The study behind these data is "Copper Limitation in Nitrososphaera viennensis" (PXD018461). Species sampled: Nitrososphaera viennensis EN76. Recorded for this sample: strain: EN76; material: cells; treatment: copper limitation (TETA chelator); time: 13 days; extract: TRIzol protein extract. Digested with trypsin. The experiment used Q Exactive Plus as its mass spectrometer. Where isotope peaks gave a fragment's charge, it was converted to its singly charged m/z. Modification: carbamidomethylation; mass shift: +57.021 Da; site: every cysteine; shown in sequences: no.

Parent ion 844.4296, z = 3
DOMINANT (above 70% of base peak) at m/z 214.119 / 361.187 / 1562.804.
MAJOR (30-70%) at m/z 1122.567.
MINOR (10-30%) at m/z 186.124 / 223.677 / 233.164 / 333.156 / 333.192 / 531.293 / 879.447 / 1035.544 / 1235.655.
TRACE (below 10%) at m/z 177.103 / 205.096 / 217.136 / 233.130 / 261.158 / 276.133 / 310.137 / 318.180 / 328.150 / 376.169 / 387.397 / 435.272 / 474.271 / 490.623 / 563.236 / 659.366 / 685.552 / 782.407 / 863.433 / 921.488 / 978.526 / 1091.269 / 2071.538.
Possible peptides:
1) (carb)-GLFLGFQYPTEISGVGYSHFLR [fairly high]
Calculated monoisotopic mass: 2530.2645 Da | Error: +1.0 ppm | Matched intensity: 90% | From protein: Putative FeS assembly ATPase SufC (sufC, A0A060HL39) | Position in protein: 81-102
Fragment ions:
- y14, 1562.80
- b3, 361.19
- b2, 214.12
- y10, 1122.57
- y7, 879.45
- y11, 1235.66
- internal GFQ, 333.16
- b5, 531.29
- a2, 186.12
- a3, 333.19
- internal LF-28, 233.16
- y9, 1035.54
- internal FLG, 318.18
- internal PTE, 328.15
- y15^2+, 863.43
- y5, 659.37
- b4, 474.27
- internal GF, 205.10
- internal FQ, 276.13
- internal GF-28, 177.10
- y8, 978.53
- y3, 435.27
- internal LF, 261.16